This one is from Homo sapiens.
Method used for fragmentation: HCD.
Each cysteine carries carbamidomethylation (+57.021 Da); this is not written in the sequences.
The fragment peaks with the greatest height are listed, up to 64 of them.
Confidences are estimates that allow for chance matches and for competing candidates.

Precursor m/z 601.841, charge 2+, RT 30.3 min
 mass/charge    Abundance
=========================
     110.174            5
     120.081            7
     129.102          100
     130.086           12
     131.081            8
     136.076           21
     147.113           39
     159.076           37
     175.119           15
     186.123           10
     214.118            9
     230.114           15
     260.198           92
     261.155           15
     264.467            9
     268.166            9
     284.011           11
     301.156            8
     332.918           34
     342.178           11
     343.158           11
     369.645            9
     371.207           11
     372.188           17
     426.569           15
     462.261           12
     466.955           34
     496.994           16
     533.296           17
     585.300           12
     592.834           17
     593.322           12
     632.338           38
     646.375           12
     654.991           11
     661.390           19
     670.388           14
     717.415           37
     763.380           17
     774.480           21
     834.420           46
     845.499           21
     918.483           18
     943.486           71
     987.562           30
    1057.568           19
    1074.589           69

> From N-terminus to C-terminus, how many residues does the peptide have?
12 residues.

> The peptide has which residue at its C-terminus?
Lysine (K).

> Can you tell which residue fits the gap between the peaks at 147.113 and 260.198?
Gap: 113.085 | Match: leucine or isoleucine (L/I) | Residue mass: 113.084

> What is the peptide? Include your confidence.
KSAAQALASDLK - 99%

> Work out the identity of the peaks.
147.113: y1 | 260.198: y2 | 462.261: y4 | 533.296: y5 | 646.375: y6 | 717.415: y7 | 987.562: y10 | 1074.589: y11 | 670.388: b7 | 943.486: b10 | 129.102: y1-H2O | 130.086: y1-NH3 | 1057.568: y11-NH3 | 592.834: precursor-H2O(2+) | 593.322: precursor-NH3(2+) | 131.081: internal SA-CO | 159.076: internal SA | 230.114: internal SAA | 342.178: internal AAQA

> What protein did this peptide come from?
Testis-expressed protein 13A (TEX13A, Q9BXU3), residues 101 to 112.

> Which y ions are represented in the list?
y1, y2, y4, y5, y6, y7, y10 and y11.

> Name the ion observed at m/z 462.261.
The peak at m/z 462.261 is assigned to y4, which represents the last 4 residues (SDLK), charge 1+.

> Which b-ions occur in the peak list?
b7 and b10.